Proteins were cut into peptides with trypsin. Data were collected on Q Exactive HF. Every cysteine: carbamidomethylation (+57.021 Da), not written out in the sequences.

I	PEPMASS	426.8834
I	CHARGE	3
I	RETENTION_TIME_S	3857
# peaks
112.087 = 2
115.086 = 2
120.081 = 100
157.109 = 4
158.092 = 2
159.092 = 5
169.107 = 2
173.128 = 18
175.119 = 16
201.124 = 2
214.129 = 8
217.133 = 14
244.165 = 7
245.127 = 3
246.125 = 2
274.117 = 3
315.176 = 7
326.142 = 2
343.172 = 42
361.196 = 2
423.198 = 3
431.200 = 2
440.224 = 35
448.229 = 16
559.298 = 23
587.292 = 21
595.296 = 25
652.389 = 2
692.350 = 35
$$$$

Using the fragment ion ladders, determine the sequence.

Since the precursor at m/z 426.8834 has charge 3+, its neutral mass is 1277.628 Da.

y series, read from the C-terminus, beginning at water plus a proton (19.018):
y1 175.119: +156.101 = R
y2 361.196: +186.077 = W
y3 448.229: +87.033 = S
y4 595.296: +147.067 = F
y5 692.350: +97.054 = P
Taking the last y ion from MH+ leaves 586.29 = an unassigned stretch

b series, N-terminal end first, starting from the mass of a proton (1.007):
b2 214.129: +213.122 = perhaps G + R, or N + V (order unknown)
b3 343.172: +129.043 = E
b4 440.224: +97.052 = P
b5 587.292: +147.068 = F

Partial sequence: [gap 213.122]EPFPFSWR.

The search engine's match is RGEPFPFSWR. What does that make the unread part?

- RG: calculated 213.123, observed 213.122
Its calculated mass is 1277.631 Da, and the precursor gives 1277.628.

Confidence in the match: high
Peak annotations: 175.119 -> y1, 361.196 -> y2, 448.229 -> y3, 595.296 -> y4, 692.350 -> y5, 214.129 -> b2, 343.172 -> b3, 440.224 -> b4, 587.292 -> b5, 157.109 -> y1-18, 158.092 -> y1-17, 431.200 -> y3-17, 326.142 -> b3-17, 423.198 -> b4-17, 315.176 -> a3, 559.298 -> a5, 217.133 -> int. PF-28, 245.127 -> int. PF, 246.125 -> int. SW-28, 274.117 -> int. SW, 112.087 -> R-17 immonium, 120.081 -> F immonium, 159.092 -> W immonium